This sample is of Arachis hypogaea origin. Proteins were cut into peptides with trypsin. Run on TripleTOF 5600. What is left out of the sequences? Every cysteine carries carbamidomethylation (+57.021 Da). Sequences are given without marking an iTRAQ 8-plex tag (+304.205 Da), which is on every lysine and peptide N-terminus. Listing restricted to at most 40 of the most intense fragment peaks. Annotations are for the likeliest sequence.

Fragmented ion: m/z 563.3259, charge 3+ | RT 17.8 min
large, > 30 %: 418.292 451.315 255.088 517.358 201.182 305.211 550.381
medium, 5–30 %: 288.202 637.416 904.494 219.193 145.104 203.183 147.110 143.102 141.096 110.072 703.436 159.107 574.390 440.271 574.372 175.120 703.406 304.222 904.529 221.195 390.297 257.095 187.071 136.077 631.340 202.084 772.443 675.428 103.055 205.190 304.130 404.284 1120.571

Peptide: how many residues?
Residue count: 10.

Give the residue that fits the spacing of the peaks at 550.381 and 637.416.
The residue mass of serine (S) is 87.032, which matches the gap of 87.035.

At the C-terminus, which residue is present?
K, lysine.

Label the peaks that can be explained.
y1 (451.32), y2 (550.38), y3 (637.42), b1 (418.29), b2 (517.36), b3 (574.39), b4 (703.44), b6 (904.49), b5-H2O (772.44), b8-H2O (1120.57), a1 (390.30), a4 (675.43), int. GE (187.07), tag ion (305.21)

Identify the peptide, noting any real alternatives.
IVGESNFSVK, probability 99%

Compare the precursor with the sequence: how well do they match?
Compared with the calculated m/z (563.3328), the error amounts to -12.3 ppm.

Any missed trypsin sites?
It has none.

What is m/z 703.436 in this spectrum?
The ion at m/z 703.436 is b4, corresponding to the first 4 residues (IVGE), charge 1+.

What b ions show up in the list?
b1, b2, b3, b4 and b6.